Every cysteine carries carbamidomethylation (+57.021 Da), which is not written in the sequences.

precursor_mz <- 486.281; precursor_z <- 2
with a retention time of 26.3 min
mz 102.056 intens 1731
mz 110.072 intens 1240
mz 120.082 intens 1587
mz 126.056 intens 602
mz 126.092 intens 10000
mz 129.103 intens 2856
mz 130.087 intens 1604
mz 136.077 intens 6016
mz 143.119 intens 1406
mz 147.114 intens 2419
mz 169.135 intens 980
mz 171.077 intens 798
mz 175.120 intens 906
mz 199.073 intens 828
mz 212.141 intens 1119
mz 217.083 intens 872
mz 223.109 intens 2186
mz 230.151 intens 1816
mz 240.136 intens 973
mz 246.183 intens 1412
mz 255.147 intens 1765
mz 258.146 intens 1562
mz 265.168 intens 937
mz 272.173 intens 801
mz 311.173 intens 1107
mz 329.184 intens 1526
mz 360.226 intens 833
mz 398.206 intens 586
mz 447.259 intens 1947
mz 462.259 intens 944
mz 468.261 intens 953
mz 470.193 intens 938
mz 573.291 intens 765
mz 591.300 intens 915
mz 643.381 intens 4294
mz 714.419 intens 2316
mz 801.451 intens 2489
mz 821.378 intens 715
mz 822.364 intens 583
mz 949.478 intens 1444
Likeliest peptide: [Acetyl]-KSAPVSGGVK (0.45); else K[Acetyl]SAPVSGGVK (0.45)
Localization is not certain.
From protein: Histone H3.3 (HHT3, Q5ADQ0)
Residues: 28-37
Organism: Candida albicans
Measured neutral mass: 970.547 Da
Fragment annotation for the leading candidate:
- 147.114: y1
- 246.183: y2
- 360.226: y4
- 447.259: y5
- 643.381: y7
- 714.419: y8
- 801.451: y9
- 258.146: b2
- 329.184: b3
- 129.103: y1-H2O
- 130.087: y1-NH3
- 240.136: b2-H2O
- 311.173: b3-H2O
- 143.119: a1
- 230.151: a2
- 398.206: int PVSGG

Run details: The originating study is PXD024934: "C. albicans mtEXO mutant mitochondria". The sample under study is from Candida albicans. Experimental condition: material: isolated mitochondria; extract: FASP trypsin digest. Digestion: trypsin. Instrument: LTQ Orbitrap Elite; fragmentation: HCD.